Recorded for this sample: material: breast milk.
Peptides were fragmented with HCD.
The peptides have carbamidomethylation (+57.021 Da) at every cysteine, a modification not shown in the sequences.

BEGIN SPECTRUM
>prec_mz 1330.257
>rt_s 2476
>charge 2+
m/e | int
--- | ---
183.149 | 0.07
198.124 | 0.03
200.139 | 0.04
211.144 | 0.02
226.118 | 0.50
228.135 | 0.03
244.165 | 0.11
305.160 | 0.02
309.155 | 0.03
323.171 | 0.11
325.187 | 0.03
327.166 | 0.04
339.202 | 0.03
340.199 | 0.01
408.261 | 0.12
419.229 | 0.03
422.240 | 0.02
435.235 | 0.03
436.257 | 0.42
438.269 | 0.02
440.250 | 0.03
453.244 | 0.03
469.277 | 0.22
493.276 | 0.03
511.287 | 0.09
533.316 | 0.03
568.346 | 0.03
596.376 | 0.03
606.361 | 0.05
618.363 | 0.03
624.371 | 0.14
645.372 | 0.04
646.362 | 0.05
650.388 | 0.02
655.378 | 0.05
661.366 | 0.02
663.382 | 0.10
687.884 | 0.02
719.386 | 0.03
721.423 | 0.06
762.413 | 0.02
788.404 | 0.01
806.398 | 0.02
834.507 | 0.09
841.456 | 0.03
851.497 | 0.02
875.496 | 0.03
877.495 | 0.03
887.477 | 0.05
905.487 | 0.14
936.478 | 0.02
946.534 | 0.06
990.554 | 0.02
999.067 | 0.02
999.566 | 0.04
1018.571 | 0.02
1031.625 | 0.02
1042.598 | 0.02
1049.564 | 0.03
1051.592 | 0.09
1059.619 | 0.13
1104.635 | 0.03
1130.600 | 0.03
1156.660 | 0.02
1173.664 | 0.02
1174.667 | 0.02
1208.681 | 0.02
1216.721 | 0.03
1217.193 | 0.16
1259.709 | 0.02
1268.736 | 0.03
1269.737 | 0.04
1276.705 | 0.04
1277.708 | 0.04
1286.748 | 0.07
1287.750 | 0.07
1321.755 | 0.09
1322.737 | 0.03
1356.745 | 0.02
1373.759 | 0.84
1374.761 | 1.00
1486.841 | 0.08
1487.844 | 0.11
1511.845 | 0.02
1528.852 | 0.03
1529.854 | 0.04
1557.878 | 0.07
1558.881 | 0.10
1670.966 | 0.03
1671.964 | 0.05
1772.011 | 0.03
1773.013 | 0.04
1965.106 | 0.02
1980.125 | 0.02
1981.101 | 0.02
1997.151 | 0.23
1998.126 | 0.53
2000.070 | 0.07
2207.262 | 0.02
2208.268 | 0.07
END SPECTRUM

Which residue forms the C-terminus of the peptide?
Lysine, written K.

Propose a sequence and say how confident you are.
QVPQPIPQTLALPPQPLWSVPQPK
Assignment confidence: 0.99

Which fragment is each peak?
* 200.14 = a2
* 228.14 = b2
* 244.17 = y2
* 309.16 = PQT-H2O internal
* 323.17 = PQP internal
* 325.19 = b3
* 327.17 = PQT internal
* 339.20 = QPI internal
* 422.24 = VPQP internal
* 435.24 = b4-H2O
* 436.26 = PQPI internal
* 440.25 = IPQT internal
* 453.24 = b4
* 469.28 = y4
* 511.29 = PQTLA internal
* 568.35 = y5
* 624.37 = PQTLAL internal
* 645.37 = b6-H2O
* 646.36 = b6-NH3
* 650.39 = PIPQTL internal
* 655.38 = y6
* 661.37 = PQPIPQ internal
* 663.38 = b6
* 719.39 = PPQPLW internal
* 841.46 = y7
* 877.50 = y16-H2O(2+)
* 990.55 = y18-NH3(2+)
* 999.07 = y18(2+)
* 999.57 = y18(2+) M+1
* 1051.59 = y9
* 1173.66 = b11
* 1174.67 = b11 M+1
* 1268.74 = b12-H2O
* 1269.74 = b12-H2O M+1
* 1276.71 = y11
* 1277.71 = y11 M+1
* 1286.75 = b12
* 1287.75 = b12 M+1
* 1373.76 = y12
* 1374.76 = y12 M+1
* 1486.84 = y13
* 1487.84 = y13 M+1
* 1557.88 = y14
* 1558.88 = y14 M+1
* 1670.97 = y15
* 1671.96 = y15 M+1
* 1772.01 = y16
* 1773.01 = y16 M+1
* 2207.26 = y20